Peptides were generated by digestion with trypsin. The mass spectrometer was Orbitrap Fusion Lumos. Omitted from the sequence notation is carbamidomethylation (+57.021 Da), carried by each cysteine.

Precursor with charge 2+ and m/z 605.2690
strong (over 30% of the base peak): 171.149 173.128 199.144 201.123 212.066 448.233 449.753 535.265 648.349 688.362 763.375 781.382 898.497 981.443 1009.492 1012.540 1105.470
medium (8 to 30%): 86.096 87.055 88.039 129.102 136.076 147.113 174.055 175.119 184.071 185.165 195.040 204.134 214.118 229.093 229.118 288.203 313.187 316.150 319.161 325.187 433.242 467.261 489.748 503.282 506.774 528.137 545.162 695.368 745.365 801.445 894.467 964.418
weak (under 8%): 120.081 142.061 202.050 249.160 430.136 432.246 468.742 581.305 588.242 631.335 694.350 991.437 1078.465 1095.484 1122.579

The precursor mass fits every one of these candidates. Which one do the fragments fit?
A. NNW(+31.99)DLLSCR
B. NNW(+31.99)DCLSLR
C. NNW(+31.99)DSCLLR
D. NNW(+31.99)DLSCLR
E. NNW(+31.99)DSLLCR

Choose D, NNW(+31.99)DLSCLR. b and y ion matches: 7 for A, 7 for B, 7 for C, 9 for D and 7 for E.

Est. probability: 90%
Annotated peaks: 535.265 y_4; 763.375 y_6; 648.349 y_5; 981.443 y_7; 212.066 b_2-NH3; 448.233 y_3; 316.150 internal DLS; 229.093 b_2; 175.119 y_1; 964.418 y_7-NH3; 86.096 immonium L/I; 88.039 immonium D; 87.055 a_1; 288.203 y_2; 745.365 y_6-H2O; 545.162 b_4-NH3; 430.136 b_3-NH3; 1078.465 y_8-NH3; 1095.484 y_8